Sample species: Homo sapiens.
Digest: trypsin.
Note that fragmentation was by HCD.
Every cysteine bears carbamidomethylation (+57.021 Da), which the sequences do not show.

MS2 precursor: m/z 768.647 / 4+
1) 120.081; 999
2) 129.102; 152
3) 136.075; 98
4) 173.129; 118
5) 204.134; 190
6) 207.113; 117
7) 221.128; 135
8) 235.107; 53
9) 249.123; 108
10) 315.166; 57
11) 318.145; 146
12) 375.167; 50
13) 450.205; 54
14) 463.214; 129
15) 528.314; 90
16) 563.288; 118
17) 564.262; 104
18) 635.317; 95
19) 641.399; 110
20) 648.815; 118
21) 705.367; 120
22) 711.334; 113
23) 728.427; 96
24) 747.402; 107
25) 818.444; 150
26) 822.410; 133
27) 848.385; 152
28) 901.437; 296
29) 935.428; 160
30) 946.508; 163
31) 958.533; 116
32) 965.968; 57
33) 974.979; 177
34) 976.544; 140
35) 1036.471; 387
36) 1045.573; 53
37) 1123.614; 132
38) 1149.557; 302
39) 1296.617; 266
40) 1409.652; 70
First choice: TKGALGISFTFFGTSFLFITSHFTSGDGK
Estimated confidence: 99%
Also possible: none
Modifications: none
Theoretical neutral mass: 3070.5440 Da
Bond coverage: 17 of 28
From protein: Phosphatidylinositol polyphosphate 5-phosphatase type IV (INPP5E, Q9NRR6)
Protein positions: 403-431
Stretches of unproven order: T1-G6, F9-T10, G13-T14, S15-F16, S25-D27, G28-K29
Interpreted peaks: 204.134 = y2 +GK; 463.214 = y5 +SGD; 564.262 = y6 +T; 711.334 = y7 +F; 848.385 = y8 +H; 935.428 = y9 +S; 1036.471 = y10 +T; 1149.557 = y11 +I; 1296.617 = y12 +F; 648.815 = y12++; 705.367 = y13++ +L; 822.410 = y15++ +SF; 901.437 = y17++ +GT; 974.979 = y18++ +F; 528.314 = b6; 641.399 = b7 +I; 728.427 = b8 +S; 976.544 = b10 +FT; 1123.614 = b11 +F; 129.102 = y1-H2O; 965.968 = y18-H2O++; 958.533 = b10-H2O; 207.113 = internal-SF-CO; 221.128 = internal-FT-CO; 235.107 = internal-SF; 249.123 = internal-FT; 120.081 = imm F